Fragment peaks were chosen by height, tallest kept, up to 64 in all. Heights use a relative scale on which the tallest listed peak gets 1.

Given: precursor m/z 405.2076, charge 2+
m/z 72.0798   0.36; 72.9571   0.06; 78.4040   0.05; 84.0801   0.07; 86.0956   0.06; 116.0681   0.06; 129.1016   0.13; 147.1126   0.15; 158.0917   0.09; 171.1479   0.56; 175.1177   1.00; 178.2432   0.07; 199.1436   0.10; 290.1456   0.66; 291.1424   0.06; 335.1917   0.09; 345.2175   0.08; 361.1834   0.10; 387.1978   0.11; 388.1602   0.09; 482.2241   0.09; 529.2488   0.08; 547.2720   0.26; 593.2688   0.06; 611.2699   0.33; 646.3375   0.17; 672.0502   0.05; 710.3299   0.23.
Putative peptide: VVEM[Oxidation]STK (0.99)
PTMs: oxidation on M4 | Elemental formula: C33H60N8O13S | Theoretical neutral mass: 808.4001 Da | Backbone bonds with an ion: 4 of 6 | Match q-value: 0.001 | Measured neutral mass: 808.401 Da | Residues whose order the peaks leave open: S5-T6
What each peak is:
y1 +K	147.1126
y3 +ST	335.1917
y4 +M[Oxidation]	482.2241
y5 +E	611.2699
b2 +VV	199.1436
y1-H2O	129.1016
y5-CH4SO	547.2720
y6-CH4SO	646.3375
a2	171.1479
V immonium	72.0798
K-NH3 immonium	84.0801

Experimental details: The digestion used trypsin. The data were collected using HCD fragmentation.